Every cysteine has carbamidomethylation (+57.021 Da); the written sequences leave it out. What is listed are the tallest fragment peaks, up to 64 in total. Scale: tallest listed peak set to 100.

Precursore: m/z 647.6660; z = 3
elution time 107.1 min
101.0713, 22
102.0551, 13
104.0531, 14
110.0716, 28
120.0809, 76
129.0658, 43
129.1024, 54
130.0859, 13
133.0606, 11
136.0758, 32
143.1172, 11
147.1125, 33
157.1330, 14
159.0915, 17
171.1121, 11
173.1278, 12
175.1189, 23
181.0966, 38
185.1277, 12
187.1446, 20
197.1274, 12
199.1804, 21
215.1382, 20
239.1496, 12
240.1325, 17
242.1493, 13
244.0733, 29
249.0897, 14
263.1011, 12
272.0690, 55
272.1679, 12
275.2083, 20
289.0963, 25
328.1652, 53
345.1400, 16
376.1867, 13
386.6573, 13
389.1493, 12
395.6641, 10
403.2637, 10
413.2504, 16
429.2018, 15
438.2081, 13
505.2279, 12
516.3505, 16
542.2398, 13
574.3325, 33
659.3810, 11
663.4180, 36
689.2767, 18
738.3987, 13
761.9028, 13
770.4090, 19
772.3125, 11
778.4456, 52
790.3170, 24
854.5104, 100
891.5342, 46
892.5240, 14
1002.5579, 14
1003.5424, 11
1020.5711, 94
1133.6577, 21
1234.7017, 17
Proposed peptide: QCIGTM[Oxidation]TIEIDFLQKK
Est. probability: 99%
Bonds covered: 12 of 15
From protein: Vesicle-fusing ATPase (Nsf, P46460)
Species: Mus musculus
Assignments:
ion	m/z
a1	101.07
imm E	102.06
imm M	104.05
imm F	120.08
y1-H2O	129.10
y1-NH3	130.09
int. IG-CO	143.12
y1	147.11
int. IG	171.11
int. TI-CO	187.14
int. TI-H2O	197.13
int. TI	215.14
int. LQ	242.15
int. TM[Oxidation]	249.09
int. DF	263.10
b2-NH3	272.07
y2	275.21
b2	289.10
int. IDF	376.19
y3	403.26
int. EIDF	505.23
y4	516.35
b5-H2O	542.24
y5	663.42
b6-H2O	689.28
y13-NH3 2+	761.90
y13 2+	770.41
y6	778.45
b7-H2O	790.32
y7	891.53
y8-H2O	1002.56
y8-NH3	1003.54
y8	1020.57
y9	1133.66
y10	1234.70

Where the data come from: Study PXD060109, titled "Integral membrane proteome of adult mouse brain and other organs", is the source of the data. The biological source of the sample is Mus musculus. Sample details: genotype: wild type; material: forebrain; extract: integral membrane fraction (carbonate-extracted); time: adult. Proteolysis: trypsin.